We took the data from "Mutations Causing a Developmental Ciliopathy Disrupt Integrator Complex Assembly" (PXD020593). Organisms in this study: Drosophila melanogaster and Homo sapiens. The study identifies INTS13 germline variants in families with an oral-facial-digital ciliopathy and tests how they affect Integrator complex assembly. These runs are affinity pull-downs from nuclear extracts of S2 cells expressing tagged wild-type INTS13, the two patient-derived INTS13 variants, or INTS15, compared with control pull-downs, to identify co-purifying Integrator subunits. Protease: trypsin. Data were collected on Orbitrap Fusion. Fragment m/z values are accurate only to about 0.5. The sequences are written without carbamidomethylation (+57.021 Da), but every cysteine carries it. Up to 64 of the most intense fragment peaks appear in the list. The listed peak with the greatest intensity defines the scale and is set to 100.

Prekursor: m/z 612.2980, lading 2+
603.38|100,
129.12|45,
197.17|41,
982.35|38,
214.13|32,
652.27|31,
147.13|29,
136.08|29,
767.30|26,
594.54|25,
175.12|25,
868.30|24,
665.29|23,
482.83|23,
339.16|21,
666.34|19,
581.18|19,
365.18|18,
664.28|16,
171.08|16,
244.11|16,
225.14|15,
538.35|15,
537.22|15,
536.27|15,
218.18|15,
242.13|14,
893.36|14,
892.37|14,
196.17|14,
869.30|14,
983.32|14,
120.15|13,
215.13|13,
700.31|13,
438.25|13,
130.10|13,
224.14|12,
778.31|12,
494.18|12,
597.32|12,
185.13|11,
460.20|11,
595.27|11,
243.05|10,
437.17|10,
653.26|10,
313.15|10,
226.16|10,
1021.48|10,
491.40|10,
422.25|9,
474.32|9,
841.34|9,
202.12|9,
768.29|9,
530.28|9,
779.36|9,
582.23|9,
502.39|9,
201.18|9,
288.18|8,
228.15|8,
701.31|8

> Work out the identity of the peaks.
147.13 (y1), 218.18 (y2), 365.18 (y3), 494.18 (y4), 581.18 (y5), 652.27 (y6), 767.30 (y7), 868.30 (y8), 982.35 (y9), 242.13 (b2), 129.12 (y1-18), 224.14 (b2-18), 225.14 (b2-17), 339.16 (b3-17), 841.34 (b8-18), 214.13 (a2), 603.38 (precursor-18^2), 120.15 (imm(F)), 582.23 (y5 13C), 653.26 (y6 13C), 768.29 (y7 13C), 869.30 (y8 13C), 983.32 (y9 13C)

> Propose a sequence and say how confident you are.
QLNTDASEFAK
Estimated confidence: 0.99
Close rivals: none close

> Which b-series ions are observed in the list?
b2.